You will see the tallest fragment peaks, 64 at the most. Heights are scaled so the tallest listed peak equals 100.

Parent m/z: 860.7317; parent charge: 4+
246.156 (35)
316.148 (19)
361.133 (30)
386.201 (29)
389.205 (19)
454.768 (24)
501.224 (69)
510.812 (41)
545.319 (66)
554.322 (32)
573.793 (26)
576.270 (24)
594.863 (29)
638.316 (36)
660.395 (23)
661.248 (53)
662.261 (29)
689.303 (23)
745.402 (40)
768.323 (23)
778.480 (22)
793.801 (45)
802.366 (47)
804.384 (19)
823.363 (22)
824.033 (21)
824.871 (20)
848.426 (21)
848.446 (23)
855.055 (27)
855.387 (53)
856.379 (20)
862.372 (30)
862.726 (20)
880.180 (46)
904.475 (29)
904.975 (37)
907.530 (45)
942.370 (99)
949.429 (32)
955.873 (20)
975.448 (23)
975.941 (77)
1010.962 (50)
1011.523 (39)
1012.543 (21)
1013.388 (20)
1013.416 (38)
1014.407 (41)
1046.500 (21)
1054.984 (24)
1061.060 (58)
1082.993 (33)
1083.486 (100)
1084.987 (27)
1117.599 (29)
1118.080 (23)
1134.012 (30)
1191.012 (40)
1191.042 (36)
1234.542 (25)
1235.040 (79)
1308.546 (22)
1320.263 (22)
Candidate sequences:
#1 LRPLVQAELSVLVDVLHRPELLFPENTDAR [highly likely]
Mods: none
Share of listed intensity explained: 30%
Bond coverage: 12 of 29
From protein: Inositol 1,4,5-trisphosphate-gated calcium channel ITPR1 (ITPR1, Q14643)
Organism: Homo sapiens
Residues whose order the peaks leave open: L1-A7, D14-V15, L16-L22, P24-E25, N26-D28, A29-R30
Fragment ions: y2 (246.156); b9++ (510.812); b10-H2O++ (545.319); b10++ (554.322); y5 (576.270); b11-H2O++ (594.863); b12++ (660.395); y19+++ (745.402); b7 (778.480); y7 (802.366); b23+++ (880.180); y15++ (904.475); y15++ isotope (904.975); b8 (907.530); y8 (949.429); y17++ (1011.523); y18++ (1061.060); y19++ (1117.599)

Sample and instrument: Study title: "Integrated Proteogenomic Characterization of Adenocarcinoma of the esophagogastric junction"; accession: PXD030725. The sample under study is from Homo sapiens. Conditions of this sample: material: esophagogastric junction tissue. For digestion, trypsin was used. For these measurements the instrument was autoflex.